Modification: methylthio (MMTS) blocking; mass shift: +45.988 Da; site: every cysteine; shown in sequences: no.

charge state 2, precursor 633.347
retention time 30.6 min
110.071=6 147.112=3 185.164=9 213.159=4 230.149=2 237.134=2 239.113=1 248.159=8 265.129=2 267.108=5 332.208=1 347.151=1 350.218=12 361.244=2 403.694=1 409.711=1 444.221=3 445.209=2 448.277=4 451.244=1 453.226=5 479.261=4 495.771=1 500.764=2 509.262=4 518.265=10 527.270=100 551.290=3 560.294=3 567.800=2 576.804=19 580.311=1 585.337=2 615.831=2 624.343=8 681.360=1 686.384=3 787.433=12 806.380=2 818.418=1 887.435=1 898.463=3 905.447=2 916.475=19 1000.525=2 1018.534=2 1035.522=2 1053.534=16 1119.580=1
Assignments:
| m/z | ion |
|---|---|
| 147.11 | y1 +K |
| 248.16 | y2 +T |
| 361.24 | y3 +L |
| 448.28 | y4 +S |
| 585.34 | y5 +H |
| 686.38 | y6 +T |
| 787.43 | y7 +T |
| 916.48 | y8 +E |
| 1053.53 | y9 +H |
| 527.27 | y9(2+) |
| 576.80 | y10(2+) +V |
| 213.16 | b2 +IV |
| 350.22 | b3 +H |
| 479.26 | b4 +E |
| 580.31 | b5 +T |
| 681.36 | b6 +T |
| 818.42 | b7 +H |
| 409.71 | b7(2+) |
| 905.45 | b8 +S |
| 453.23 | b8(2+) |
| 1018.53 | b9 +L |
| 1119.58 | b10 +T |
| 560.29 | b10(2+) |
| 230.15 | y2-18 |
| 898.46 | y8-18 |
| 1035.52 | y9-18 |
| 518.27 | y9-18(2+) |
| 567.80 | y10-18(2+) |
| 332.21 | b3-18 |
| 887.44 | b8-18 |
| 444.22 | b8-18(2+) |
| 1000.53 | b9-18 |
| 500.76 | b9-18(2+) |
| 551.29 | b10-18(2+) |
| 185.16 | a2 |
| 624.34 | parent-18(2+) |
| 237.13 | int(VH) |
| 239.11 | int(TH) |
| 267.11 | int(HE) |
| 110.07 | immonium H |
Sequence: IVHETTHSLTK (very high)
Mods: none
Elemental formula: C55H92N16O18
Calculated mass: 1264.6776 Da
Explained intensity: 95%
Bond coverage: 10 of 10
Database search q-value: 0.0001
Neutral mass: 1264.679 Da
Order not shown by the fragments: none

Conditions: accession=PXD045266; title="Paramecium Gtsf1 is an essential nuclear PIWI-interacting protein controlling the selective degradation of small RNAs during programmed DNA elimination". In terms of species, the sample is from Paramecium triaurelia. Protein digestion was performed with trypsin. Instrument for these spectra: LTQ Orbitrap Elite.